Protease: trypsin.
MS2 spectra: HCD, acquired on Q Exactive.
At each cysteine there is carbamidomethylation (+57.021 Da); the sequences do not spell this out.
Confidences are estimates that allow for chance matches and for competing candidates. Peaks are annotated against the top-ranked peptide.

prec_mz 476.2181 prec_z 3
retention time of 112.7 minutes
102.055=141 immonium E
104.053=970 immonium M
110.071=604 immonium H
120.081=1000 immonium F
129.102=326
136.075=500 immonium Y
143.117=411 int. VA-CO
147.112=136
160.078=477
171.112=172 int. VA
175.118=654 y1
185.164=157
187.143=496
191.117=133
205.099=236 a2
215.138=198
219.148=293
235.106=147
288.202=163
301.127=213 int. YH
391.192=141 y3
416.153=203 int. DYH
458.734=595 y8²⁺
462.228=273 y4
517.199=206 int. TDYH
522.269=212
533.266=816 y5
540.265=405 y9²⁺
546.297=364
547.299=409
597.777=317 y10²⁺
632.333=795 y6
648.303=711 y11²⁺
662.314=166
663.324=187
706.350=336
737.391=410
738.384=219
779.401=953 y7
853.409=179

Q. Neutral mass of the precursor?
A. Mass (neutral) 1425.632 Da, computed as (m/z − 1.00728) × 3.

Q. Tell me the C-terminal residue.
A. The residue is arginine (R).

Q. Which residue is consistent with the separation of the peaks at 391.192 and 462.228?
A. Observed difference: 71.036. Matching residue: alanine (A). Residue mass: 71.037.

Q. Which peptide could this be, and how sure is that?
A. MTDYHFVAASER [0.99]